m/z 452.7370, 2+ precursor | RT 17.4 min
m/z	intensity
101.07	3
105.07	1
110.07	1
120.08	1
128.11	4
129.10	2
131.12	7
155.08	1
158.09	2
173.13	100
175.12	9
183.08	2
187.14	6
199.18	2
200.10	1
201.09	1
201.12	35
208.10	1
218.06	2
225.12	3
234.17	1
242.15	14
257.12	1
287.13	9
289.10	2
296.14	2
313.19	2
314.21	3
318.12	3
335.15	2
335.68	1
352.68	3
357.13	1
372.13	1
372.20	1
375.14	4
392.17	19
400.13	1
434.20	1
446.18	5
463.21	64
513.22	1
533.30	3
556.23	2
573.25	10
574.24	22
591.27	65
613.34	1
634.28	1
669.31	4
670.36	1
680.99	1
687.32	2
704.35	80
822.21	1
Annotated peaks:
175.12	y1
335.15	y2
392.17	y3
463.21	y4
591.27	y5
296.14	y5++
704.35	y6
352.68	y6++
201.12	b2
314.21	b3
158.09	y1-NH3
318.12	y2-NH3
375.14	y3-NH3
446.18	y4-NH3
574.24	y5-NH3
687.32	y6-NH3
173.13	a2
200.10	int(QA)
218.06	int(GC[+57.0215])
242.15	int(IQ)
257.12	int(QAG)
289.10	int(AGC[+57.0215])
313.19	int(IQA)
101.07	immonium Q
Best match: SIIQAGC[+57.0215]R, confident, 99%
PTMs: carbamidomethylation on C7
Chemical formula: C36H65N13O12S
Theoretical neutral mass: 903.4596 Da
Mass error: -0.2 ppm
Share of listed intensity explained: 85%
Bond coverage: 6 of 7
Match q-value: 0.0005
Protein's organism: Homo sapiens
Neutral mass: 903.459 Da

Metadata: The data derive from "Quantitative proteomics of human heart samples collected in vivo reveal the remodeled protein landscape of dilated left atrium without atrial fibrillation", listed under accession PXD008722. Source species: Homo sapiens. Experimental condition: material: right atrium biopsy; clinical group: mitral valve regurgitation; fraction: 4. Proteolysis: trypsin. The spectra come from Q Exactive, and fragmentation was by HCD.